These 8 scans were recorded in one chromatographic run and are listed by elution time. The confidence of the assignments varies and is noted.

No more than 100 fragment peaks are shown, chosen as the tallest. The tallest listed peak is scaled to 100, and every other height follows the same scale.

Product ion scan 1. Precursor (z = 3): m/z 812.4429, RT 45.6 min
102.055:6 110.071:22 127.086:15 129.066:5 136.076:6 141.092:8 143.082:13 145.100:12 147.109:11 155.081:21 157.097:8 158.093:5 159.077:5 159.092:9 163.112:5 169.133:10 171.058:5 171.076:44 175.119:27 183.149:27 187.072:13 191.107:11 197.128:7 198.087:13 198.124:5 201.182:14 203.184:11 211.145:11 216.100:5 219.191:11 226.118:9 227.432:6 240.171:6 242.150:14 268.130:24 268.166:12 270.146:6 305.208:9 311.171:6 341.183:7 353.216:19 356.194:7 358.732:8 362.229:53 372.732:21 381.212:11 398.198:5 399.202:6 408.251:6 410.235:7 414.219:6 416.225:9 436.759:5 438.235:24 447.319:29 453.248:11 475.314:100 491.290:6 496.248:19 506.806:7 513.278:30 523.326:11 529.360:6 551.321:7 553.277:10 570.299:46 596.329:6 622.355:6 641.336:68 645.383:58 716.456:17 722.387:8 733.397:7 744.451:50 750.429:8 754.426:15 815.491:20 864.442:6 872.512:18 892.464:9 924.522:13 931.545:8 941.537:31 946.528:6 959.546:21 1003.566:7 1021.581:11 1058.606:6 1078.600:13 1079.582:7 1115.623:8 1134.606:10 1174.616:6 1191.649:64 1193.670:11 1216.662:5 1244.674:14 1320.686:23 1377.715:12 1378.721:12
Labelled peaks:
ion	m/z
y1	175.119
y4	416.225
y5	513.278
y6	570.299
y7	641.336
y8	754.426
y10	924.522
y11	1021.581
y12	1078.600
y13	1191.649
y13++	596.329
y14	1320.686
y15	1377.715
b1	362.229
b2	475.314
b4	645.383
b5	744.451
b6	815.491
b7	872.512
b8	959.546
b9	1058.606
b10	1115.623
b11	1244.674
y1-NH3	158.093
y4-NH3	399.202
y5-NH3	496.248
y6-NH3	553.277
y13-NH3	1174.616
b8-H2O	941.537
a2	447.319
a5	716.456
a8	931.545
internal GP-CO	127.086
internal AG	129.066
internal P[Oxidation]G-CO	143.082
internal GP	155.081
internal GV	157.097
internal GE-CO	159.077
internal P[Oxidation]G	171.076
internal PL-CO	183.149
internal GE	187.072
internal PL	211.145
internal AGP	226.118
internal GIA	242.150
internal P[Oxidation]GP	268.130
internal GPL	268.166
internal P[Oxidation]GV	270.146
internal P[Oxidation]GVA	341.183
internal P[Oxidation]GPL	381.212
internal P[Oxidation]GPLG	438.235
internal P[Oxidation]GPLGI	551.321
imm. E	102.055
y15 isotope	1378.721
Proposed peptide: [iTRAQ8plex]-GLP[Oxidation]GVAGSVGEP[Oxidation]GPLGIAGPP[Oxidation]GAR
Match confidence: 0.75

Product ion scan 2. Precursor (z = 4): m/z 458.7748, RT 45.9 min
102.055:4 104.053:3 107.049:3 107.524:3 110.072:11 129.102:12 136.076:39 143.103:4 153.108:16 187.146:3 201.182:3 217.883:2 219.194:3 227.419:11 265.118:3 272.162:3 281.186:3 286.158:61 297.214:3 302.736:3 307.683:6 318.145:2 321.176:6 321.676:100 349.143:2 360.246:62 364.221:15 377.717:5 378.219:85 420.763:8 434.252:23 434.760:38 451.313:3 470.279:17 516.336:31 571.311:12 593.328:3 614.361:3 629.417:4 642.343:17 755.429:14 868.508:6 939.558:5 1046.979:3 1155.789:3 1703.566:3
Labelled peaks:
ion	m/z
y1	451.313
b1	434.252
b2	571.311
b2++	286.158
b3	642.343
b3++	321.676
b4	755.429
b4++	378.219
imm. E	102.055
imm. H	110.072
Proposed peptide: [iTRAQ8plex]-EHALAQAELLK[iTRAQ8plex] picked at isotope +1
Match confidence: 0.80
Other possibilities: [iTRAQ8plex]-EHALAQ[Deamidated]AELLK[iTRAQ8plex], probability 0.10

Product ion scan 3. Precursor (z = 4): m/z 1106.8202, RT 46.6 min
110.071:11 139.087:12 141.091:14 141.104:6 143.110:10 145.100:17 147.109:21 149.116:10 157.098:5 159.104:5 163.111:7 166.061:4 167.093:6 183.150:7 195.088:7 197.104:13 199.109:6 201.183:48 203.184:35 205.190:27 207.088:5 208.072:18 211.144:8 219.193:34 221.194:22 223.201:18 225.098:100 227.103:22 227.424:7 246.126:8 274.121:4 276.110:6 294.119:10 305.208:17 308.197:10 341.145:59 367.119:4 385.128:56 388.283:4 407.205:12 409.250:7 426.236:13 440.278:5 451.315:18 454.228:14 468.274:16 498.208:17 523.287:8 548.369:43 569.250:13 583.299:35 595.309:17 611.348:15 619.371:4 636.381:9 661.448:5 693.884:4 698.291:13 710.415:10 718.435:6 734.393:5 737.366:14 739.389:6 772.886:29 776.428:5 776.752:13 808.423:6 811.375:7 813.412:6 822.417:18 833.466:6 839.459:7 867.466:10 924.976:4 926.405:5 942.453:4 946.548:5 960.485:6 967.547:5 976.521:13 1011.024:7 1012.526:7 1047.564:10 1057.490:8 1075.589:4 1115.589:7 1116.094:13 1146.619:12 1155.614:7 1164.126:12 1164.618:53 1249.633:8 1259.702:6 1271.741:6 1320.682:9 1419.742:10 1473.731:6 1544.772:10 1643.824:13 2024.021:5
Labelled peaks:
ion	m/z
y1	451.315
y2	611.348
y3	710.415
y4	839.459
y5	1271.741
y5++	636.381
y6++	693.884
y9++	867.466
y10++	924.976
y11++	960.485
y12++	1011.024
y14++	1116.094
y15++	1164.618
y15+++	776.752
b2	225.098
b3	385.128
b4	498.208
b5	569.250
b6	698.291
b7	811.375
b8	926.405
b10	1473.731
b10++	737.366
b11	1544.772
b11++	772.886
b12	1643.824
b12++	822.417
b23++	1419.742
y15-H2O++	1155.614
b2-H2O	207.088
b3-H2O	367.119
b12-H2O++	813.412
a2	197.104
internal LPP	308.197
internal PEN	341.145
internal PENL	454.228
internal PPLTAD	595.309
internal K[iTRAQ8plex]DA	619.371
internal K[iTRAQ8plex]DAV	718.435
internal DK[iTRAQ8plex]DA	734.393
imm. H	110.071
Proposed peptide: SHC[Carbamidomethyl]IAEIDK[iTRAQ8plex]DAVPENLPPLTADFAEDK[iTRAQ8plex]EVC[Carbamidomethyl]K[iTRAQ8plex]
Match confidence: 0.99
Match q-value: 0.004

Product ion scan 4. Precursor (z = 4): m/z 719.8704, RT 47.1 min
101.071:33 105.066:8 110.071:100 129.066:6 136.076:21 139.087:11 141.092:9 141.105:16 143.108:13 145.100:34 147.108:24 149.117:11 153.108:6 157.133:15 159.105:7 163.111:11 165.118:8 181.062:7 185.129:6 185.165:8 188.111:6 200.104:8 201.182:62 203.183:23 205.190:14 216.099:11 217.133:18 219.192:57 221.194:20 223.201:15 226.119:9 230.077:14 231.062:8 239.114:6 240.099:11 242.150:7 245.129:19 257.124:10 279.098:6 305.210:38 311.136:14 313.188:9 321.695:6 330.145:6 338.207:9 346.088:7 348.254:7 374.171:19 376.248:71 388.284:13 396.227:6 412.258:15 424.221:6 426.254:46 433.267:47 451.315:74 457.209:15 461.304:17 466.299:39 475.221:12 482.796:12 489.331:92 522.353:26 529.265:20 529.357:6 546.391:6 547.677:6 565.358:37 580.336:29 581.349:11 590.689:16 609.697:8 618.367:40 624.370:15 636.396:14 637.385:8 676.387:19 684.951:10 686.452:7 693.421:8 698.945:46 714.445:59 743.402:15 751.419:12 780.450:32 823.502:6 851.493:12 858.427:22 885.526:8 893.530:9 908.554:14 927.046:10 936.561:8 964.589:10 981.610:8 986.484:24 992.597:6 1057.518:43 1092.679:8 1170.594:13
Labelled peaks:
ion	m/z
y1	451.315
y2	522.353
y3	636.396
y4	751.419
b1	433.267
b2	580.336
b3	743.402
b4	858.427
b5	986.484
b6	1057.518
b7	1170.594
imm. Q	101.071
imm. Y	136.076
intact tag	305.210
Proposed peptide: [iTRAQ8plex]-QFYDQALQQAIVDDDAN[Deamidated]NAK[iTRAQ8plex]
Match confidence: 0.55
Other possibilities: [iTRAQ8plex]-QFYDQALQQAIVDDDANNAK[iTRAQ8plex] picked at isotope +1, probability 0.25; [iTRAQ8plex]-QFYDQALQQAIVDDDANN[Deamidated]AK[iTRAQ8plex], probability 0.05

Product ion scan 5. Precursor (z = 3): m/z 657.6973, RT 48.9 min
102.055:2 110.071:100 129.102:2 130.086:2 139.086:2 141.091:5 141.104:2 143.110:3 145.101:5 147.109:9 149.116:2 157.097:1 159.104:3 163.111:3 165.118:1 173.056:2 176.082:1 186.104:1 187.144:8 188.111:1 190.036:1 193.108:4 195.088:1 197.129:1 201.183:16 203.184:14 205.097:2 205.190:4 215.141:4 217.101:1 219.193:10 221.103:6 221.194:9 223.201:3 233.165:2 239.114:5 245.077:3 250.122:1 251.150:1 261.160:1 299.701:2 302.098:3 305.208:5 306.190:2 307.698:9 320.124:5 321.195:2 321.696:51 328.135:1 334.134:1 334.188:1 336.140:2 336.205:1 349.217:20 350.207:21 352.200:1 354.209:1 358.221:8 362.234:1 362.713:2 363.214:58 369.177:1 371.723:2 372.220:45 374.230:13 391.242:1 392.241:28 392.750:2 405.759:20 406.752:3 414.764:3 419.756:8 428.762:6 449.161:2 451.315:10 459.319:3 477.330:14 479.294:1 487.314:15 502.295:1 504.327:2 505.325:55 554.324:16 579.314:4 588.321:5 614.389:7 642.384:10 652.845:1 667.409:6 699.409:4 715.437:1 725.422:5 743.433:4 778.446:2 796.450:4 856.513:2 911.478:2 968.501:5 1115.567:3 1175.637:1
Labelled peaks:
ion	m/z
y1	451.315
y2	554.324
y3	667.409
y4	796.450
y5	911.478
y6	968.501
y7	1115.567
b1	392.241
b2	505.325
b3	642.384
b3++	321.696
b4	743.433
b4++	372.220
b5	856.513
b5++	428.762
b6++	502.295
b8	1175.637
b8++	588.321
b9++	652.845
y4-H2O	778.446
b2-H2O	487.314
b4-H2O	725.422
b4-H2O++	363.214
b5-H2O++	419.756
b8-H2O++	579.314
a2	477.330
a3	614.389
a4	715.437
internal GD	173.056
internal FG	205.097
internal LC	217.101
internal HT-H2O	221.103
internal LF-CO	233.165
internal HT	239.114
internal DE	245.077
internal LH	251.150
internal LF	261.160
internal GDE	302.098
internal FGD	320.124
internal FGDE	449.161
imm. E	102.055
imm. H	110.071
Proposed peptide: [iTRAQ8plex]-SLHTLFGDELCK[iTRAQ8plex]
Match confidence: 0.99

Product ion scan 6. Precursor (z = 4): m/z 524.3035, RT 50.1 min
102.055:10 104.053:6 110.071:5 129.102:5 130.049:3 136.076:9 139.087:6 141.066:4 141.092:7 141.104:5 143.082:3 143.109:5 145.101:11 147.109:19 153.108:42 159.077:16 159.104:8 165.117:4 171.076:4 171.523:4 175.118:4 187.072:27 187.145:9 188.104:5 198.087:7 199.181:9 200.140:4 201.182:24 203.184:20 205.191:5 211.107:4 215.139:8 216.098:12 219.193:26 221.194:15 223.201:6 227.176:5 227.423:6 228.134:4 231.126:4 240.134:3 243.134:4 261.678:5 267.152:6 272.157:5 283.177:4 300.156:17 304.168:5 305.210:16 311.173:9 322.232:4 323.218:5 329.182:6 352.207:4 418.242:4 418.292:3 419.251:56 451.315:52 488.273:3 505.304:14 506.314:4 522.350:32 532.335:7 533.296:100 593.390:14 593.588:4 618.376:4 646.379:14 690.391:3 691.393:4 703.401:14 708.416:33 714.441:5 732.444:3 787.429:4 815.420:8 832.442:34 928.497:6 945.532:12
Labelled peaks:
ion	m/z
y1	451.315
y2	522.350
y2++	261.678
y3	593.390
y4	708.416
b1	419.251
b2	533.296
b3	646.379
b4	703.401
b5	832.442
b6	945.532
y4-NH3	691.393
b5-NH3	815.420
b6-NH3	928.497
a2	505.304
internal AA	143.082
internal GE-CO	159.077
internal GE	187.072
internal TL-CO	187.145
internal NT-CO	188.104
internal NT-H2O	198.087
internal LI-CO	199.181
internal NL-CO	200.140
internal TL	215.139
internal NT	216.098
internal LI	227.176
internal NL	228.134
internal EL	243.134
internal LGE	300.156
internal INT-H2O	311.173
internal INT	329.182
imm. E	102.055
intact tag	305.210
Proposed peptide: [iTRAQ8plex]-NNLGELINTLN[Deamidated]AAK[iTRAQ8plex]
Match confidence: 0.90

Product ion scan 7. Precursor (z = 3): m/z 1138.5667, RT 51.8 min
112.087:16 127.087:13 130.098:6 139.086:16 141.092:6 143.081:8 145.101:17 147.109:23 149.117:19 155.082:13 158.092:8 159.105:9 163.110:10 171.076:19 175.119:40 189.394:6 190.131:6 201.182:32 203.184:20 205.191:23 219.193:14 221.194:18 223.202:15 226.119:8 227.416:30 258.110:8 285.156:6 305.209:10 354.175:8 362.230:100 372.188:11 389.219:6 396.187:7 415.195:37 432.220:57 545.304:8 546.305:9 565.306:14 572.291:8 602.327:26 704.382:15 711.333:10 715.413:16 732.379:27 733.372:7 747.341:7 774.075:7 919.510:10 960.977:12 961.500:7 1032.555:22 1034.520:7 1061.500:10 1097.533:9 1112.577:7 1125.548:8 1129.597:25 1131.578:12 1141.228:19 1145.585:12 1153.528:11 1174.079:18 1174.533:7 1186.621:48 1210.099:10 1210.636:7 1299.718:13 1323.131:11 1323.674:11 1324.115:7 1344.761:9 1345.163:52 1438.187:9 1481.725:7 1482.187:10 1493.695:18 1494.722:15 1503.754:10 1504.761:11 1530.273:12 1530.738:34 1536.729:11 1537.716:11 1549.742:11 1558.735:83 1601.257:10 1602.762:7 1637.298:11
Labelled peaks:
ion	m/z
y1	175.119
y4	432.220
y5	545.304
y6	602.327
y7	715.413
y9	919.510
y10	1032.555
y11	1129.597
y11++	565.306
y12	1186.621
y13	1299.718
b1	362.230
b5	732.379
b10	1131.578
y1-NH3	158.092
y4-NH3	415.195
y11-NH3	1112.577
b12-H2O	1323.674
b14-H2O	1481.725
internal AGP	226.119
internal P[Oxidation]GS	258.110
imm. R-NH3	112.087
Proposed peptide: [iTRAQ8plex]-GPSGEP[Oxidation]GTAGPP[Oxidation]GTP[Oxidation]GP[Oxidation]QGFLGPP[Oxidation]GFLGLP[Oxidation]GSR
Match confidence: 0.25
Other possibilities: [iTRAQ8plex]-GPSGEP[Oxidation]GTAGP[Oxidation]P[Oxidation]GTP[Oxidation]GPQGFLGPP[Oxidation]GFLGLP[Oxidation]GSR, probability 0.10

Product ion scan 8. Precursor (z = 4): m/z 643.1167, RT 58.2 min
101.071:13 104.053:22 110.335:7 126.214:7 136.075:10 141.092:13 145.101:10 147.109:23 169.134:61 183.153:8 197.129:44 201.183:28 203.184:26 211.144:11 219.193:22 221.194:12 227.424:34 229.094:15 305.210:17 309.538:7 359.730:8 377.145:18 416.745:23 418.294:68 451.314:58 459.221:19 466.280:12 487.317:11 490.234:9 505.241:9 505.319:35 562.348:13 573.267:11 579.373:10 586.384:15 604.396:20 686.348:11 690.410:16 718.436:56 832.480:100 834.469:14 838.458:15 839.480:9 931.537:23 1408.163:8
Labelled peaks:
ion	m/z
y1	451.314
y2	579.373
y4	838.458
b1	418.294
b2	505.319
b3	604.396
b4	718.436
b5	832.480
b6	931.537
y2-NH3	562.348
y3-NH3	690.410
b2-H2O	487.317
b3-H2O	586.384
internal PV-CO	169.134
internal PV	197.129
internal LP	211.144
internal NN	229.094
internal FDN	377.145
internal PVFD	459.221
internal PVFDN	573.267
internal PVFDNL	686.348
imm. Q	101.071
imm. M	104.053
intact tag	305.210
Proposed peptide: [iTRAQ8plex]-ISVNNVLPVFDNLMQQK[iTRAQ8plex] picked at isotope +2
Match confidence: 0.95
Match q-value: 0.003

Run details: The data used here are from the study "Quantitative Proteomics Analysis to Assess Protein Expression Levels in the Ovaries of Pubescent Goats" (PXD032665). Sampled organism(s): Capra hircus. Sample conditions: strain: Anhui white goat; material: ovary; itraq mix: prepubertal and pubertal ovaries. Proteins were subjected to digestion with trypsin. Instrument = Q Exactive HF.